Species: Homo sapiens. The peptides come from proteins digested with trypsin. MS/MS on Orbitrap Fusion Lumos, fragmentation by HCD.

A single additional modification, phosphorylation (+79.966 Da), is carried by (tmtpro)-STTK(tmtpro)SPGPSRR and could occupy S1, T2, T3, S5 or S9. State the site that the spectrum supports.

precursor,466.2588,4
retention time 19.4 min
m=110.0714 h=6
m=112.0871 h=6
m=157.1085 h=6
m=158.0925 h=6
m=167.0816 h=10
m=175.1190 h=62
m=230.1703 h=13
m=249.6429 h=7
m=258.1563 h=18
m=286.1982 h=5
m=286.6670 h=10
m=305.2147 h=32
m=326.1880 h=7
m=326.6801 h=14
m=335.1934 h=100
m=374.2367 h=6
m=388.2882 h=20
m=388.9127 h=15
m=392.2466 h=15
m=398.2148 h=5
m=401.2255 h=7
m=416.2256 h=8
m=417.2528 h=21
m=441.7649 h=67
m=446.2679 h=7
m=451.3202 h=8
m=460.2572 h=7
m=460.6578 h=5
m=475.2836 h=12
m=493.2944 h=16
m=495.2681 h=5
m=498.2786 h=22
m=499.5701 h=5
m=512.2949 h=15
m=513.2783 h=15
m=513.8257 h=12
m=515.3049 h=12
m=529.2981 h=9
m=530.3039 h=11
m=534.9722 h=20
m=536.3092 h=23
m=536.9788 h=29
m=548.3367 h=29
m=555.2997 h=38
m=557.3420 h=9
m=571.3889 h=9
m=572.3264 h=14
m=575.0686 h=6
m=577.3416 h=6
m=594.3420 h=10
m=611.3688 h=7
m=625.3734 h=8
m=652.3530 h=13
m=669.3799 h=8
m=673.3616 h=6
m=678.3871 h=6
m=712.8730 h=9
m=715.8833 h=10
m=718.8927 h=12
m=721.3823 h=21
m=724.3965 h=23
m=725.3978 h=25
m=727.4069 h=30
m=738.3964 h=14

Site = S5; peptide = (tmtpro)-STTK(tmtpro)S(ph)PGPSRR. Localization to S5 is in line with b4++ at 513.8257 and b3 at 594.3420; localization to T3 is not. The fragment evidence, b2 at 493.2944, b4++ at 513.8257 and b3 at 594.3420, agrees with S5 but not with T2. A fit to b1 at 392.2466, b2 at 493.2944 and b4++ at 513.8257 is obtained with S5 and not with S1.

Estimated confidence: very high
Marked peaks: 112.0871 is imm. R-NH3, 157.1085 is y1-H2O, 158.0925 is y1-NH3, 175.1190 is y1, 249.6429 is y4-NH3++, 258.1563 is y4++, 286.6670 is y5++, 305.2147 is cleaved tag, 326.1880 is y6-H2O++, 326.6801 is y6-NH3++, 335.1934 is y6++, 392.2466 is b1, 398.2148 is int GPSR, 401.2255 is y3-NH3, 441.7649 is parent-H3PO4++++, 475.2836 is b2-H2O, 493.2944 is b2, 495.2681 is int PGPSR, 498.2786 is y4-NH3, 513.8257 is b4++, 515.3049 is y4, 548.3367 is b5-H3PO4++, 555.2997 is y5-NH3, 572.3264 is y5, 594.3420 is b3, 625.3734 is b7-H3PO4++, 652.3530 is y6-NH3, 669.3799 is y6, 738.3964 is y7-H3PO4